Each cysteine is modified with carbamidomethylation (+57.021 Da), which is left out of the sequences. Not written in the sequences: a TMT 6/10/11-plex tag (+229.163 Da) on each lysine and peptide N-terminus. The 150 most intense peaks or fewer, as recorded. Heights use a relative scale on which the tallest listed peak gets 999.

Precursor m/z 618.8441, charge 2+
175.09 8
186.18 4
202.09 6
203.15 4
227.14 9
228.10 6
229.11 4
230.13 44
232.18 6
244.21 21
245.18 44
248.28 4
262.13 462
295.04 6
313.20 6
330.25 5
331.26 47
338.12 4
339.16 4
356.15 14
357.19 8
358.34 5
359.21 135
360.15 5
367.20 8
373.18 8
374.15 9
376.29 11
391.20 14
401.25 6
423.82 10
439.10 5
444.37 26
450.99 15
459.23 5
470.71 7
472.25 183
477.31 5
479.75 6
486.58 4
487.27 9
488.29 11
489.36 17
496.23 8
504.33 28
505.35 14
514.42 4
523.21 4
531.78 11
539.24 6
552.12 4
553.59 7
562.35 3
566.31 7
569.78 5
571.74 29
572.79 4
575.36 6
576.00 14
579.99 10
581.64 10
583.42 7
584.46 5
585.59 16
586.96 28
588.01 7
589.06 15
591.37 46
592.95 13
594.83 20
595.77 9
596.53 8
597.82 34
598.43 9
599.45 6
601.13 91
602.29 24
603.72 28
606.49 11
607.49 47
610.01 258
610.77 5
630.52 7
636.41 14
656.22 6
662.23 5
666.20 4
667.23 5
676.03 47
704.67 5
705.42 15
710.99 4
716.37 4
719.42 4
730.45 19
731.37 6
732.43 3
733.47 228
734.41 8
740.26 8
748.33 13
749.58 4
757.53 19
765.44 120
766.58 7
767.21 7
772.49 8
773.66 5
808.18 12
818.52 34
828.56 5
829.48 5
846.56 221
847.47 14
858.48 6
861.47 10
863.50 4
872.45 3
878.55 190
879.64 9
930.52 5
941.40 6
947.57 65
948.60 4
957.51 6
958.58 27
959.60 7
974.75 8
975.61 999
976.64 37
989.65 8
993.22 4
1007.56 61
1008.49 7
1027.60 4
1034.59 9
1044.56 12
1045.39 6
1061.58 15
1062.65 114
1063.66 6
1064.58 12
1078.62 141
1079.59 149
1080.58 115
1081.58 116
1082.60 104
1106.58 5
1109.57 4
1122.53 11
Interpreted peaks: 262.13 y_2 +SR, 504.33 y_4 +LE, 765.44 y_6 +FN, 878.55 y_7 +L, 359.21 b_1 +E, 472.25 b_2 +L, 733.47 b_4 +FN, 846.56 b_5 +L, 975.61 b_6 +E, 1062.65 b_7 +S, 244.21 y_2-H2O, 245.18 y_2-NH3, 958.58 b_6-NH3, 331.26 a_1, 444.37 a_2, 591.37 a_3, 818.52 a_5, 947.57 a_6, 610.01 precursor-H2O++, 360.15 b_1 iso1, 734.41 b_4 iso1, 766.58 y_6 iso1, 847.47 b_5 iso1, 879.64 y_7 iso1, 959.60 b_6-NH3 iso1, 976.64 b_6 iso1, 1063.66 b_7 iso1
Shortlist: {"ELFNLESR": "confident"}
Molecular formula: C52[13C]4H90N13[15N]O17 | Precursor mass error: +1.9 ppm | Share of listed intensity explained: 64% | Source protein: Protein Mis18-alpha (MIS18A, Q9NYP9) | Location: 191-198 | Taxon: Homo sapiens | Residues whose order the peaks leave open: F3-N4

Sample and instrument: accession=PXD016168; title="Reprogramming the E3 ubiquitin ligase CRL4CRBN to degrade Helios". Taxonomy: Homo sapiens. Experimental condition: run type: fraction series; strain: Jurkat; material: cells; health: T-cell acute lymphoblastic leukemia cell line; time: 4 hours; tmt channels: vehicle (DMSO) x3, ALV1 1 µM, ALV2 1 µM; fraction: 8. For digestion, trypsin was used. Fragment spectra were generated by CID and measured on Orbitrap Fusion Lumos. Expect fragment mass errors of up to 0.5 m/z.